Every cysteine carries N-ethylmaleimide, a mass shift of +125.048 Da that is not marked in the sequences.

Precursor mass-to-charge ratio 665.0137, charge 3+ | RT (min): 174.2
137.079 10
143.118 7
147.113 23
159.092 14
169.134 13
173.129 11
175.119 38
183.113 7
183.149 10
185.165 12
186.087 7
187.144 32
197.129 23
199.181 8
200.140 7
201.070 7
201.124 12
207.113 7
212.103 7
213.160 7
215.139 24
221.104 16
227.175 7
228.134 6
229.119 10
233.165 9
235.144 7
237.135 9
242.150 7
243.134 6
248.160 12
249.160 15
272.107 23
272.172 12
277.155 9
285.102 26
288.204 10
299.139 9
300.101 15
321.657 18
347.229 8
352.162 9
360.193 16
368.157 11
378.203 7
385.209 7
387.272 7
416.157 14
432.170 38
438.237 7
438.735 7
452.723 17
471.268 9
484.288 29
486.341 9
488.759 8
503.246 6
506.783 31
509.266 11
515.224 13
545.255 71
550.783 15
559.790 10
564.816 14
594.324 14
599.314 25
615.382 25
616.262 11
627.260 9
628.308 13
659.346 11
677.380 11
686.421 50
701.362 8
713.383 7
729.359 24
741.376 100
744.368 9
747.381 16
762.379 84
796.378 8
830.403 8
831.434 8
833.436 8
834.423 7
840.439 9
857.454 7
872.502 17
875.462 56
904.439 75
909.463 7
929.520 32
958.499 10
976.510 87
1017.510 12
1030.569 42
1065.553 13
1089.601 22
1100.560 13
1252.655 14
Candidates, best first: {"M(ox)HFLPVYLTLYDHVTK": "99%"}
Formula: C95H141N21O24S; Explained intensity: 60%; Bonds covered: 14 of 15; Taxon: Drosophila melanogaster; Observed mass: 1992.019 Da; Order not shown by the fragments: M1-H2
Fragment assignments: b6 741.376; y8 976.510; y6 762.379; b7 904.439; b4 545.255; y7 875.462; b3 432.170; int LT-CO 187.144; y4 484.288; b2 285.102; y5 599.314; int LT 215.139; int PV 197.129; y1 147.113; y9 1089.601; b5 2+ 321.657; b7 2+ 452.723; b2-CH4SO 221.104; int PVY 360.193; int YL-CO 249.160; b9-H2O 2+ 550.783; int YDH 416.157; y10 1252.655; b9-H2O 1100.560; int PV-CO 169.134; int YDHV 515.224; int VT 201.124; y2 248.160; int VT-CO 173.129; b6-CH4SO 677.380; b8 2+ 509.266; b9 2+ 559.790; y8-H2O 958.499; int HV 237.135; y6-H2O 744.368; int YL 277.155; b7-CH4SO 840.439; int DHV 352.162; y8 2+ 488.759; y3 347.229; int VT-H2O 183.113; y7-H2O 857.454; y7 2+ 13C 438.735; a6 713.383; y7 2+ 438.237; int YLT 378.203

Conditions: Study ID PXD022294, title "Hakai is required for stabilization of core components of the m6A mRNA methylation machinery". Organism(s): Drosophila melanogaster. Conditions of this sample: strain: S2R+; material: cells; genotype: control knockdown (lacZ dsRNA). Proteolysis: trypsin. Acquired on Q Exactive Plus with HCD.